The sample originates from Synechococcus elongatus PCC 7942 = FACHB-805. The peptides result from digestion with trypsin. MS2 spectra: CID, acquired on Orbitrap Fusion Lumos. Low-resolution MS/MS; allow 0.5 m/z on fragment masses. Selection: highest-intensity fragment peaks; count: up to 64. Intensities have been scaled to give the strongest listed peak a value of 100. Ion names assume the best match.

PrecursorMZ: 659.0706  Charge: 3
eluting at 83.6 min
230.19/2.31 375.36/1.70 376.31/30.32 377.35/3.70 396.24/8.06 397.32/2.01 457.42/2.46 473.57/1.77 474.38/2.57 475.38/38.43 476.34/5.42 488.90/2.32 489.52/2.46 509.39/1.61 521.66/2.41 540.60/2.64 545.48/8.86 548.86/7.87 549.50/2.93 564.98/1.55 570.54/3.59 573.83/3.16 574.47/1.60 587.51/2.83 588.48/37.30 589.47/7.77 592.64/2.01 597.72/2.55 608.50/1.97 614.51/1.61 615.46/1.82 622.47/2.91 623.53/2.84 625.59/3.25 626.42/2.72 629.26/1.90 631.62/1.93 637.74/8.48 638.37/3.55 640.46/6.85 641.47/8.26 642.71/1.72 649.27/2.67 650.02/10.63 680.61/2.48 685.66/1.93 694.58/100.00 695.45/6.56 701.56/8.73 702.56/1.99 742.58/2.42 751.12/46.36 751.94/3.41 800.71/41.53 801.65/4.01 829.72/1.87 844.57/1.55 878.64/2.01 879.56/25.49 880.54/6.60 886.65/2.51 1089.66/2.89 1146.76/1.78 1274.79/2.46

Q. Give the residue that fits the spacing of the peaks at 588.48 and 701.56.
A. Gap: 113.08 | Match: leucine or isoleucine (L/I) | Residue mass: 113.08

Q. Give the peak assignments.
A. y(1) (376.31), y(2) (475.38), y(3) (588.48), y(4) (701.56), y(6) (886.65), y(8)++ (548.86), y(10)++ (641.47), b(6) (879.56), b(7)++ (488.90), b(8) (1089.66), b(8)++ (545.48), b(9) (1146.76), b(9)++ (573.83), b(10) (1274.79), b(10)++ (637.74), b(11)++ (694.58), b(12)++ (751.12), b(13)++ (800.71), y(2)-H2O (457.42), y(3)-H2O (570.54), y(1) 13C (377.35), y(2) 13C (476.34), y(3) 13C (589.47), y(4) 13C (702.56), b(6) 13C (880.54)

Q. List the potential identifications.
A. [+229.1629]-TSYLGQPLGQILVK[+229.1629]
How sure: high, 99%
Other candidates: none found

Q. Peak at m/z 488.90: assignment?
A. You are looking at b(7)++ at m/z 488.90, which corresponds to the first 7 residues (TSYLGQP), charge 2+.

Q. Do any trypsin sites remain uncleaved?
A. No site was missed.

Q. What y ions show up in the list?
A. y1, y2, y3, y4, y6, y8 and y10.